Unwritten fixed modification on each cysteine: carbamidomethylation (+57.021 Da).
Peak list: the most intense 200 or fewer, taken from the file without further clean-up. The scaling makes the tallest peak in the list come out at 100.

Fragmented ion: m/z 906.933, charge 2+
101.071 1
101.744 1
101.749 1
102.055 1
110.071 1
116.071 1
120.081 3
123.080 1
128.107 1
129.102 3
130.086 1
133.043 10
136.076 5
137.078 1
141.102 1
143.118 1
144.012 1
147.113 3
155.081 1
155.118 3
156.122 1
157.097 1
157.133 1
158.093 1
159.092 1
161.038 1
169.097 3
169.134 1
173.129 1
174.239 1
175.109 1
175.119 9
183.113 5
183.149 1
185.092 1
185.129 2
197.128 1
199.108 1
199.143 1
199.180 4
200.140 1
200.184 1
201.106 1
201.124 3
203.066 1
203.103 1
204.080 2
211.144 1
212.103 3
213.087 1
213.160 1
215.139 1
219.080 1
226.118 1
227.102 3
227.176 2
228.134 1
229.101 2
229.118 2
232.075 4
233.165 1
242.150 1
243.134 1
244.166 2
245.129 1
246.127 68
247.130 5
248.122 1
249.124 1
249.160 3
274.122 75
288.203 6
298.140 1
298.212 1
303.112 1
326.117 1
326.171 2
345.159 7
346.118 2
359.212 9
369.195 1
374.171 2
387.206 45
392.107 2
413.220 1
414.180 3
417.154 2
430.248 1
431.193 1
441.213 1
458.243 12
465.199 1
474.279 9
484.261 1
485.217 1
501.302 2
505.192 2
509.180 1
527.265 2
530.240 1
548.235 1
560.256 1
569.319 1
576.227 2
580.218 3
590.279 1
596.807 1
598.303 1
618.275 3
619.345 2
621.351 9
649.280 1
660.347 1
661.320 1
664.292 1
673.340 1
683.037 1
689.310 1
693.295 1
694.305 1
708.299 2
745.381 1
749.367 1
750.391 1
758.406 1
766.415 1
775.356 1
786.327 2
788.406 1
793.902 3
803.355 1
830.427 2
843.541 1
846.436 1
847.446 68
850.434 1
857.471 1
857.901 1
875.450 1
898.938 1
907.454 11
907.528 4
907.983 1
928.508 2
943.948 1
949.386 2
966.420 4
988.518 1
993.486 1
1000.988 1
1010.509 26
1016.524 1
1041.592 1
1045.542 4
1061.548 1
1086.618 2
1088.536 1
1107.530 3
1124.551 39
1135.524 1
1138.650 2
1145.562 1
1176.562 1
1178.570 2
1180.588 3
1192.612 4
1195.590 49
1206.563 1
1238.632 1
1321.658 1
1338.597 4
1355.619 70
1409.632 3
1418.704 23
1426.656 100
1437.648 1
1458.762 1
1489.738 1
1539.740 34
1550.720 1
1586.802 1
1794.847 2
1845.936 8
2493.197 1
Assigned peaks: 175.12 [y1]; 288.20 [y2]; 474.28 [y3]; 621.35 [y4]; 750.39 [y5]; 847.45 [y6]; 1010.51 [y7]; 1124.55 [y8]; 1195.59 [y9]; 598.30 [y9++]; 1355.62 [y10]; 1426.66 [y11]; 1539.74 [y12]; 274.12 [b2]; 387.21 [b3]; 458.24 [b4]; 618.28 [b5]; 689.31 [b6]; 803.36 [b7]; 966.42 [b8]; 158.09 [y1-NH3]; 993.49 [y7-NH3]; 1107.53 [y8-NH3]; 1178.57 [y9-NH3]; 1338.60 [y10-NH3]; 1409.63 [y11-NH3]; 369.20 [b3-H2O]; 786.33 [b7-NH3]; 949.39 [b8-NH3]; 133.04 [a1]; 246.13 [a2]; 359.21 [a3]; 430.25 [a4]; 590.28 [a5]; 661.32 [a6]; 775.36 [a7]; 157.13 [int. IA-CO]; 185.13 [int. IA]; 199.11 [int. PE-CO]; 199.18 [int. LI-CO]; 204.08 [int. AC-CO]; 227.10 [int. PE]; 227.18 [int. LI]; 232.08 [int. AC]; 298.21 [int. LIA]; 303.11 [int. ACA]; 345.16 [int. IAC]; 346.12 [int. CAN]; 374.17 [int. PEF]; 417.15 [int. ACAN]; 509.18 [int. CANY]; 102.06 [immonium E]; 120.08 [immonium F]; 136.08 [immonium Y]; 159.09 [immonium W]; 137.08 [immonium Y 13C]; 200.18 [int. LI-CO 13C]; 247.13 [a2 13C]
Call: CLIACANYPEFWIR (prob. 99%)
Modified residues: only the fixed ones; Chemical formula: C83H121N21O21S2; Intensity explained: 79%; Backbone bonds with an ion: 12 of 13; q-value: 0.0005

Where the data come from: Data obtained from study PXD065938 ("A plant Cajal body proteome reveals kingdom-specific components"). This one is from Nicotiana benthamiana. Sample details: material: leaf nuclear fractions and isolated Cajal bodies; extract: fluorescence-activated sorted nuclei and particles, crosslink reversed; method: label-free, Orbitrap Exploris 480, top20 HCD; pooled peak list. The digesting enzyme was trypsin. Fragment m/z values are singly charged equivalents where a charge could be assigned, and as recorded otherwise.